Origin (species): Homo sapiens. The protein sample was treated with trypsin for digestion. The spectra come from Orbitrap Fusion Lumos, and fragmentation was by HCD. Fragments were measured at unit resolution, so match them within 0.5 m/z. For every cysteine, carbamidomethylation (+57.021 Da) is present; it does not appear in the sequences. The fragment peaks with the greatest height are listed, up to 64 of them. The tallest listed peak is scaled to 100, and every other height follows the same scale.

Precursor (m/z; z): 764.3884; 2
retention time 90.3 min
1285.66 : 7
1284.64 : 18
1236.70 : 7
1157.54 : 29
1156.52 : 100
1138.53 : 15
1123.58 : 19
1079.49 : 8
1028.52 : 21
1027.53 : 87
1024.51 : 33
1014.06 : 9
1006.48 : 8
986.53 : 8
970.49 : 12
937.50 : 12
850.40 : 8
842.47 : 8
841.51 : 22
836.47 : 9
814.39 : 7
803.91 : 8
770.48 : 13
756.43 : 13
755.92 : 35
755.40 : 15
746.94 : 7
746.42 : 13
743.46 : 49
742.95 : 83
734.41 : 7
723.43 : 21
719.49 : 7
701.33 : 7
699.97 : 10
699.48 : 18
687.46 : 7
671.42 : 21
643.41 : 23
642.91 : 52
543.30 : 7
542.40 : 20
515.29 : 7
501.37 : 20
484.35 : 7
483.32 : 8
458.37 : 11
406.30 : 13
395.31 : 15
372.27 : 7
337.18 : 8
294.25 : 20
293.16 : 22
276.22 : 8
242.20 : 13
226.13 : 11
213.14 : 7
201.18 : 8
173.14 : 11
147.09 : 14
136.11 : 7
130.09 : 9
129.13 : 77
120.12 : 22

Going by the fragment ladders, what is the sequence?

Since the precursor at m/z 764.3884 has charge 2+, its neutral mass is 1526.762 Da.

y series, reading in from the C-terminus, initial value water plus a proton (19.018):
y1 147.09: +128.07 = K/Q
y2 294.25: +147.16 = F
y3 395.31: +101.06 = T
y4 542.40: +147.09 = F
y5 671.42: +129.02 = E
y6 770.48: +99.06 = V
y7 841.51: +71.03 = A
y8 970.49: +128.98 = E
y9 1027.53: +57.04 = G
y10 1156.52: +128.99 = E
y11 1284.64: +128.12 = K/Q
From the final y ion to the full peptide (MH+): 243.13 = a gap, perhaps D + K/Q, or E + N, or G + W, or R + S

From the N-terminus, the b series, with one proton (1.007) as its origin:
b(n) 372.27: +371.26 = an unread stretch
b(n) 501.37: +129.10 = E
b(n) 687.46: +186.09 = a gap, perhaps W, or A + D, or E + G, or S + V
b(n) 986.53: +299.07 = a gap, perhaps L/I + W

Reading, N- to C-terminus: <243.13>(K/Q)EGEAVEFTF(K/Q) (unresolved stretches are given as masses).

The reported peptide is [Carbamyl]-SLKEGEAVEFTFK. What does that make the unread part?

243.13 = [Carbamyl]-SL (calculated 243.122)
The whole peptide comes to 1526.762 Da, against 1526.762 measured.

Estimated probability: 0.85
Peaks accounted for: 120.12: F immonium | 129.13: y1-H2O | 147.09: y1 | 226.13: b2-H2O | 276.22: y2-H2O | 294.25: y2 | 372.27: b3 | 395.31: y3 | 483.32: b4-H2O | 501.37: b4 | 542.40: y4 | 543.30: y4 13C | 642.91: y11^2 | 671.42: y5 | 687.46: b6 | 699.48: y12^2 | 755.40: precursor-H2O^2 | 770.48: y6 | 841.51: y7 | 842.47: y7 13C | 970.49: y8 | 986.53: b9 | 1027.53: y9 | 1028.52: y9 13C | 1138.53: y10-H2O | 1156.52: y10 | 1157.54: y10 13C | 1284.64: y11 | 1285.66: y11 13C